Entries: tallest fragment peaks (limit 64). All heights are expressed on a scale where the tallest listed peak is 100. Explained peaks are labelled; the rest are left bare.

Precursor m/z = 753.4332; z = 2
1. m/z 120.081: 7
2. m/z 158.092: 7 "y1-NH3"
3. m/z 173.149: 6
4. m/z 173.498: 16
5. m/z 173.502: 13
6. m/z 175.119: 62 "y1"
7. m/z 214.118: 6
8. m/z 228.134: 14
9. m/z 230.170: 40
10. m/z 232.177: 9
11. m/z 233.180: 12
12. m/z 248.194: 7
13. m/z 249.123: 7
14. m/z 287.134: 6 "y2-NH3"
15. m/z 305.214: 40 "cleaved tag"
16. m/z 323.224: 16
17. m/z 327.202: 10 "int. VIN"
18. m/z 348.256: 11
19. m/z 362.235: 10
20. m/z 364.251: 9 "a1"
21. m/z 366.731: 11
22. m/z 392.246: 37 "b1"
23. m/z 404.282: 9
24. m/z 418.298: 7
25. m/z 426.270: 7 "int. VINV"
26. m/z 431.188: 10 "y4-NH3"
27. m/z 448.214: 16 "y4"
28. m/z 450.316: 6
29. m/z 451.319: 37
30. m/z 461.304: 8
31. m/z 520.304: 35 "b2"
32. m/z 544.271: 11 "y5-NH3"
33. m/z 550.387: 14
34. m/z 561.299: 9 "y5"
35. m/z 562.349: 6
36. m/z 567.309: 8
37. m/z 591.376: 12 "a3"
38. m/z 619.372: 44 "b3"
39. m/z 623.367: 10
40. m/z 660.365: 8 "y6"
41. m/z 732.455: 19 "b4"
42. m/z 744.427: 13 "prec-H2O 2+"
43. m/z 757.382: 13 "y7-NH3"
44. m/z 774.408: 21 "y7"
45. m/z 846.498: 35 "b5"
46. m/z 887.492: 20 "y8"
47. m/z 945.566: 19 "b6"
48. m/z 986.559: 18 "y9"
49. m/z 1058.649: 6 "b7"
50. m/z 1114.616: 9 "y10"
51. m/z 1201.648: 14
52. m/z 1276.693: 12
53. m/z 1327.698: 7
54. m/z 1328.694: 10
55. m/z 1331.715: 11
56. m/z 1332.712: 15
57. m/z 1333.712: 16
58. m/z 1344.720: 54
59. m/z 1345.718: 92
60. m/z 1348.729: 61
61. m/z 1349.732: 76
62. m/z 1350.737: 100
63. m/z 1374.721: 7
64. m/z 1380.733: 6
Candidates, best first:
  (+304.21)-SQVINVIGSER (99%)
Formula: C58[13C]7H113N17[15N]2O21; Theoretical neutral mass: 1504.8534 Da; Explained intensity: 39%; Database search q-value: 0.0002; Organism: Rattus norvegicus; Neutral mass: 1504.852 Da

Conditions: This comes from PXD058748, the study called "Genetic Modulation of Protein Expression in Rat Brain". Source species: Rattus norvegicus. Recorded for this sample: material: whole brain. The protein sample was treated with trypsin for digestion. Fragmentation by HCD; spectra measured on Orbitrap Fusion.